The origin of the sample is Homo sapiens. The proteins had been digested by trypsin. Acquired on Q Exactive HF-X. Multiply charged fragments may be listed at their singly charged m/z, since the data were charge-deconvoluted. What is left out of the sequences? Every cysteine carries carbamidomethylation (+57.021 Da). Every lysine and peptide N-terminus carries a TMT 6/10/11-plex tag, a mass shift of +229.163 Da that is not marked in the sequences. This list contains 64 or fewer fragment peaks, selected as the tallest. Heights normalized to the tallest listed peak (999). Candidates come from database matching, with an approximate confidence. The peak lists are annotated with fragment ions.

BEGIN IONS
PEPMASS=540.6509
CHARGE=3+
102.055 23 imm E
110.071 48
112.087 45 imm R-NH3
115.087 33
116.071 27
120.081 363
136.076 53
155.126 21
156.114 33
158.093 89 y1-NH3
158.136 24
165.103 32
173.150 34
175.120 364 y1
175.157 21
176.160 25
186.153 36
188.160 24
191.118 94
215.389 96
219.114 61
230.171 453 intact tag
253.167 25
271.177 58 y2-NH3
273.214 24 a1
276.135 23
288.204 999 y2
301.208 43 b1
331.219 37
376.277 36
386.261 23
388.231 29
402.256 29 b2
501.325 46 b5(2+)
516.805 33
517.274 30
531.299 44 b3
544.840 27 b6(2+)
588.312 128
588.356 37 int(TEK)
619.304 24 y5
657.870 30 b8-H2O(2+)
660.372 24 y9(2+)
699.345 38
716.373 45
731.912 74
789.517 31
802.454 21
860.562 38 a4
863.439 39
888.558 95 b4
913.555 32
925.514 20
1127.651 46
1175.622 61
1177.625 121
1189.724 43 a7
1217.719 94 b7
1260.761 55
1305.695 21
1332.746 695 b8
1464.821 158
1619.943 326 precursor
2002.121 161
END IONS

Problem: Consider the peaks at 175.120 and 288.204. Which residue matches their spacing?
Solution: Here the gap is 113.084, a match for leucine or isoleucine (L/I) with its residue mass of 113.084.

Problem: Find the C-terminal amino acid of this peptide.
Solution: It is arginine (R).

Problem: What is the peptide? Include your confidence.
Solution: ATEKISEDLR [confident, 99%]